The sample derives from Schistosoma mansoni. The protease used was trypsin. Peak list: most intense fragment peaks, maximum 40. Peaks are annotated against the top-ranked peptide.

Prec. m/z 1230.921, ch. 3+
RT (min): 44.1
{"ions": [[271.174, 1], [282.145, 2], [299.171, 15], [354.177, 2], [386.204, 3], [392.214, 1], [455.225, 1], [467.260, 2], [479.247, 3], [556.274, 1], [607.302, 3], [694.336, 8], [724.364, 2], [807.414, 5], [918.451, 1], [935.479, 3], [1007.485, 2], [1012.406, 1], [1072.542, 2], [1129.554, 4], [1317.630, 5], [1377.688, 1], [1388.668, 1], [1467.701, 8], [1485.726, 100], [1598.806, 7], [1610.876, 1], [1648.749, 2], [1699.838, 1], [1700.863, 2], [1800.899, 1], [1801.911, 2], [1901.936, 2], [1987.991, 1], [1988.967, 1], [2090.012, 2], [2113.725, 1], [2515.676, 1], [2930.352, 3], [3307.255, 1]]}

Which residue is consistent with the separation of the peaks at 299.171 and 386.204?
The difference is 87.033, which corresponds to serine (S), residue mass 87.032.

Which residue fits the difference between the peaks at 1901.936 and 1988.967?
The gap equals 87.031 and corresponds to serine (S), which has a residue mass of 87.032.

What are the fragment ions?
y4 = 392.214; y5 +S = 479.247; y7 +GA = 607.302; y8 +S = 694.336; y9 +I = 807.414; y10 +Q = 935.479; y11 +H = 1072.542; y12 +G = 1129.554; y14 +ST = 1317.630; y15 +A = 1388.668; y16 +P = 1485.726; y17 +I = 1598.806; y18 +T = 1699.838; y19 +T = 1800.899; y20 +T = 1901.936; y21 +S = 1988.967; y22 +T = 2090.012; b3 +NAI = 299.171; b4 +S = 386.204; y10-NH3 = 918.451; y16-H2O = 1467.701; b3-NH3 = 282.145; b5-H2O = 455.225; b6-H2O = 556.274; a3 = 271.174; y19 M+1 = 1801.911

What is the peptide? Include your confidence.
NAISSTSVTTGYSSGGMTSTTTIPASTGHQISGASSTGK
Confidence: 99%